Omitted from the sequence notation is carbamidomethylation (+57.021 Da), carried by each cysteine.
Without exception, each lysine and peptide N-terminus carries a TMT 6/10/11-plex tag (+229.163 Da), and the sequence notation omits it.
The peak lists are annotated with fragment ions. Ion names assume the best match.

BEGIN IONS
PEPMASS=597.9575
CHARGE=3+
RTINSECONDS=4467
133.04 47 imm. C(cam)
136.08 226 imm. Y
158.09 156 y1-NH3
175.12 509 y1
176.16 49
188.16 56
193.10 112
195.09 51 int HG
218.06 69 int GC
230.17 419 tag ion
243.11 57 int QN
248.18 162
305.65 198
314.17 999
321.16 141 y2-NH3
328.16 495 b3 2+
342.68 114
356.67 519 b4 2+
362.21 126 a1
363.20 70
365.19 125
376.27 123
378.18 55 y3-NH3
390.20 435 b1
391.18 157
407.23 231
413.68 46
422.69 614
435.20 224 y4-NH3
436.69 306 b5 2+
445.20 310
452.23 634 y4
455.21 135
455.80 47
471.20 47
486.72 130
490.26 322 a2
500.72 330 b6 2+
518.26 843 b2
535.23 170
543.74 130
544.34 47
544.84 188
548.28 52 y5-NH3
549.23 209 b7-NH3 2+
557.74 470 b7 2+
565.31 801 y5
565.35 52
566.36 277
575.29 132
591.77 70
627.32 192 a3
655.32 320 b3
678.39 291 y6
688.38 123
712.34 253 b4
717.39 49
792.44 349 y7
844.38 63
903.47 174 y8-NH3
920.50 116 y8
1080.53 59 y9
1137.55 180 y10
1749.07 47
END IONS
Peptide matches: {"CQHGCQNIIGGYR": 0.80, "CQHGCQNILGGYR": 0.15}
The I/L forms fit the peaks equally well.
Observed mass: 1790.851 Da

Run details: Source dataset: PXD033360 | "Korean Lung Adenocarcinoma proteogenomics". The sample was taken from Homo sapiens. Sample details: material: lung tissue; clinical group: never-smoker lung adenocarcinoma without EGFR or ALK alteration; extract: tryptic peptides, high-pH reversed-phase fraction, global proteome; fraction: 12. Protein digestion was performed with trypsin. Measured on Q Exactive (HCD).